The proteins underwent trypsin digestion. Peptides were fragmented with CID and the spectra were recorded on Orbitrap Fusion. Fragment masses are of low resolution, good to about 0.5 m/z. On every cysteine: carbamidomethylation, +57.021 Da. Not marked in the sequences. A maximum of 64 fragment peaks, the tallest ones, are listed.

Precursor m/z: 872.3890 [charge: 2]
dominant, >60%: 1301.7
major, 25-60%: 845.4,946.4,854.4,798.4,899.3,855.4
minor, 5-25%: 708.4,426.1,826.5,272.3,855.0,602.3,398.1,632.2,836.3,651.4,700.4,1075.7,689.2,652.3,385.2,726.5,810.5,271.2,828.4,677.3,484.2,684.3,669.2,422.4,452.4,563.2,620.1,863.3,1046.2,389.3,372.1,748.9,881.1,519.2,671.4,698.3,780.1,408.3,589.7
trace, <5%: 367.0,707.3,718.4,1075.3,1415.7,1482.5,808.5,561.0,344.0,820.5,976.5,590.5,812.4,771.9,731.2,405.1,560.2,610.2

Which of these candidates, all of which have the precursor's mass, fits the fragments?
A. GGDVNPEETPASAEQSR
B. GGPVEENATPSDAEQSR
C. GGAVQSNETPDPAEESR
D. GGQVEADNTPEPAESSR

Option A. Totals of matched b and y ions: 14 for A, 4 for B, 2 for C and 1 for D.

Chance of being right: 99%
Ion assignments: 426.1 b5-NH3+ | 519.2 y4+ | 651.4 y12++ or b7-H2O+ | 669.2 b7+ | 677.3 y6+ | 708.4 y13++ | 798.4 b8+ | 828.4 y8-NH3+ | 845.4 y8+ | 899.3 b9+ | 946.4 y9+ | 1075.7 y10+ | 1301.7 y12+ | 1415.7 y13+ | 1482.5 b15+